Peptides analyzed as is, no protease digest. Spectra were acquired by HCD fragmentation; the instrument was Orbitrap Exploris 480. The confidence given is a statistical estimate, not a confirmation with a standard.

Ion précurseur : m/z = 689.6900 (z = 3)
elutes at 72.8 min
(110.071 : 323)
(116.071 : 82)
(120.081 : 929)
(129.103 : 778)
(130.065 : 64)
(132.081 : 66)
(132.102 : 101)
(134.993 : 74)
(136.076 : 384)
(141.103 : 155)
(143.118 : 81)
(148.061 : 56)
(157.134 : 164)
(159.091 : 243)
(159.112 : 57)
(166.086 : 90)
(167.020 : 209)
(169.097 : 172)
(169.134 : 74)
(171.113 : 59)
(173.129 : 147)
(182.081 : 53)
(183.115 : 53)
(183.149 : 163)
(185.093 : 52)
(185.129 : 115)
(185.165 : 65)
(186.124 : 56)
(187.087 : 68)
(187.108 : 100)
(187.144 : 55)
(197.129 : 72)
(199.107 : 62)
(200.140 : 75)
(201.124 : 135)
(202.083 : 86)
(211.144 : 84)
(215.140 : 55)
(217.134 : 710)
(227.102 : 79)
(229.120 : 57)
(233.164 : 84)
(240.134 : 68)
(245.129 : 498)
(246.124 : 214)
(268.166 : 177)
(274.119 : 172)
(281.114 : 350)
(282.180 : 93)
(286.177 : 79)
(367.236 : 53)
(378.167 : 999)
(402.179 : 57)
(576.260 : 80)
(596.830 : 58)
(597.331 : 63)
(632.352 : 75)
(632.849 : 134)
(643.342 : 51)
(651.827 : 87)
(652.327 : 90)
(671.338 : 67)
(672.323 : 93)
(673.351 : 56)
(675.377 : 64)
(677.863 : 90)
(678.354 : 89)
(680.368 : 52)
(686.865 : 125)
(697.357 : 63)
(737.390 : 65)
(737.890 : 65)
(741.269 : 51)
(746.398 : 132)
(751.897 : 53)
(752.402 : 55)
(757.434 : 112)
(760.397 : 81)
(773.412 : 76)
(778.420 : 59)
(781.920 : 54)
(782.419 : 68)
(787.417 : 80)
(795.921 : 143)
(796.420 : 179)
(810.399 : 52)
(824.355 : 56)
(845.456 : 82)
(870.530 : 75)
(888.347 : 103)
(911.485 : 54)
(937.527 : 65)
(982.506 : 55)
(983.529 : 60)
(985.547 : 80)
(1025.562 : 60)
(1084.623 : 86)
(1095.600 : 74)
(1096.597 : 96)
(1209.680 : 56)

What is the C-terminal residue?
The residue is aspartate (D).

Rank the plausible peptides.
SWQKKVLDVSNSFAVPFD (high, 99%)

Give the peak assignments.
378.167 [y3]; 120.081 [Imm-F]; 281.114 [y2]; 159.091 [Imm-W]; 246.124 [a2]; 796.420 [b14²⁺+i]; 268.166 [int AVP]; 274.119 [b2]; 795.921 [b14²⁺]; 686.865 [b12²⁺]; 757.434 [b6]; 677.863 [b12-H2O²⁺]; 678.354 [b12-NH3²⁺]; 1084.623 [b9]; 845.456 [b15²⁺]; 760.397 [b13²⁺]; 787.417 [b14-NH3²⁺]; 985.547 [b8]; 870.530 [b7]; 402.179 [b3]; 752.402 [b13-NH3²⁺+i]; 751.897 [b13-NH3²⁺]; 643.342 [b11²⁺]

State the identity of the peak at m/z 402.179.
The signal at m/z 402.179 corresponds to b3, namely the first 3 residues (SWQ), charge 1+.

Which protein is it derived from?
26S proteasome non-ATPase regulatory subunit 7 (PSMD7, P51665, Homo sapiens), residues 42 to 59.